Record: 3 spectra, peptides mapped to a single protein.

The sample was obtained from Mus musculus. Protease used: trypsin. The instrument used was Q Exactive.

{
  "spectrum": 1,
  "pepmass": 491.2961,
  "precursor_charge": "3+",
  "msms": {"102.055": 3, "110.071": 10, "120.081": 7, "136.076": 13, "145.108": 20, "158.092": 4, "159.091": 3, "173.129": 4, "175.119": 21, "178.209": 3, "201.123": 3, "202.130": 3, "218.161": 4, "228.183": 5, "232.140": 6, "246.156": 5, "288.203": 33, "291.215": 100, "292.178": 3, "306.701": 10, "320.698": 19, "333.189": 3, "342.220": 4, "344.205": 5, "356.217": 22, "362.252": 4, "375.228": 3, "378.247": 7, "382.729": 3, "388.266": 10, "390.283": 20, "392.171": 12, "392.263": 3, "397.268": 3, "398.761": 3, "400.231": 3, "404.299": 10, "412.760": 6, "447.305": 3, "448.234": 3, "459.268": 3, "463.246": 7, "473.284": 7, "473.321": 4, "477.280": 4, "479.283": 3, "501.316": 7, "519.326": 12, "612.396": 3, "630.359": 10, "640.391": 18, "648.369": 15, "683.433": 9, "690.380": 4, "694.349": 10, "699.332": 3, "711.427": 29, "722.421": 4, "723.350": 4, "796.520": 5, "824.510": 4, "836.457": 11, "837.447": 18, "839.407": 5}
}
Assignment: [iTRAQ4plex]-RLPEAIEEVK[iTRAQ4plex] 0.99
Ion assignments: y1 at 291.215, y2 at 390.283, y3 at 519.326, y4 at 648.369, b4 at 640.391, b4++ at 320.698, b5 at 711.427, b5++ at 356.217, b6 at 824.510, b6++ at 412.760, b7++ at 477.280, y3-H2O at 501.316, y4-H2O at 630.359, b2-NH3 at 397.268, a4 at 612.396, a5 at 683.433, a6 at 796.520, immonium E at 102.055, whole tag at 145.108

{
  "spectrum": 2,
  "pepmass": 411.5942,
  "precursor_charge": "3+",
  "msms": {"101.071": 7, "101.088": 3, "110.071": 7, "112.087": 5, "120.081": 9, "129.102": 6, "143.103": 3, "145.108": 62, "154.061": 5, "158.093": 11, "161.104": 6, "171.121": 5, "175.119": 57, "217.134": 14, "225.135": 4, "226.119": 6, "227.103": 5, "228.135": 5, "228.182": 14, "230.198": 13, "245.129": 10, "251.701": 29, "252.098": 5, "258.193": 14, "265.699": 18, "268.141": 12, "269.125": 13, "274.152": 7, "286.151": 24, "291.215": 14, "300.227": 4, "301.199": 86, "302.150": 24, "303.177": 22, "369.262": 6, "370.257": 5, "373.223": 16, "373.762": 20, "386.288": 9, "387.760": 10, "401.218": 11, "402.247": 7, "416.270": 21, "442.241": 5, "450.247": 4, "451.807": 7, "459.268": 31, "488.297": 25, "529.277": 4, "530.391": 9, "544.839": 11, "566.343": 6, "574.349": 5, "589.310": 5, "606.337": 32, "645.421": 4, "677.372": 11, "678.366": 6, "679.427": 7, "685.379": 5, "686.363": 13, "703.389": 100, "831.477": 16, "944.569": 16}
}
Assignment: [iTRAQ4plex]-LK[iTRAQ4plex]PFGVQR 0.99
Ion assignments: y1 at 175.119, y2 at 303.177, y3 at 402.247, y4 at 459.268, y5 at 606.337, y6 at 703.389, y7++ at 488.297, b1 at 258.193, b2 at 530.391, b2++ at 265.699, b4++ at 387.760, b5++ at 416.270, y1-NH3 at 158.093, y2-NH3 at 286.151, y4-NH3 at 442.241, y5-NH3 at 589.310, y6-NH3 at 686.363, a1 at 230.198, int(PF-CO) at 217.134, int(VQ) at 228.135, int(PF) at 245.129, int(PFG) at 302.150, int(K[iTRAQ4plex]P) at 370.257, int(PFGV) at 401.218, int(PFGVQ) at 529.277, int(K[iTRAQ4plex]PFG) at 574.349, immonium Q at 101.071, immonium R-NH3 at 112.087, immonium F at 120.081, whole tag at 145.108

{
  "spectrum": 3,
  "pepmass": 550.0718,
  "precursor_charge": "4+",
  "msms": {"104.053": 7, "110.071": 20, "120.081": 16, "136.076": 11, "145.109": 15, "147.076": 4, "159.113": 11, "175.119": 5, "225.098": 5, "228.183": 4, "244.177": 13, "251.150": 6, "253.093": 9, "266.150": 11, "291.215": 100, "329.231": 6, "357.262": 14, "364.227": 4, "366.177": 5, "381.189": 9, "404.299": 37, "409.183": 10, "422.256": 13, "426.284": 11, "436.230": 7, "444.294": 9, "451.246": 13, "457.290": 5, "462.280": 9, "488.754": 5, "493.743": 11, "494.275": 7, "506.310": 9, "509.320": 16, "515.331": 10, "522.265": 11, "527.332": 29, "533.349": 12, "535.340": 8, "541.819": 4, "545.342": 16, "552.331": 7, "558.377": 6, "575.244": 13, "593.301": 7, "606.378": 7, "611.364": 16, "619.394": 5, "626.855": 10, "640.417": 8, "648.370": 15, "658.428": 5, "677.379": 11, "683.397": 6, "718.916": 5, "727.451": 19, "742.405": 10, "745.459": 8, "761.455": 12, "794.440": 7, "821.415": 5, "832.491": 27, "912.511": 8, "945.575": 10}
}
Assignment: [iTRAQ4plex]-VISTLSVGVDHLALDEIK[iTRAQ4plex] 0.99
Ion assignments: y1 at 291.215, y2 at 404.299, y4 at 648.370, y5 at 761.455, y6 at 832.491, y7 at 945.575, y8++ at 541.819, y11++ at 677.379, b1 at 244.177, b2 at 357.262, b3 at 444.294, b4 at 545.342, b5 at 658.428, b6 at 745.459, b11++ at 626.855, b12++ at 683.397, b13++ at 718.916, y3-H2O at 515.331, b3-H2O at 426.284, b4-H2O at 527.332, b5-H2O at 640.417, b6-H2O at 727.451, int(DH-CO) at 225.098, int(HL) at 251.150, int(DH) at 253.093, int(DHL) at 366.177, int(GVDH) at 409.183, immonium H at 110.071, whole tag at 145.109

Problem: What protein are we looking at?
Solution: Glyoxylate reductase/hydroxypyruvate reductase (Grhpr, Q91Z53).

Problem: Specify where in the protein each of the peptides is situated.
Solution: VISTLSVGVDHLALDEIK (77-94), RLPEAIEEVK (125-134), LKPFGVQR (172-179).

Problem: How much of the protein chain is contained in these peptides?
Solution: 36/328 residues (11%).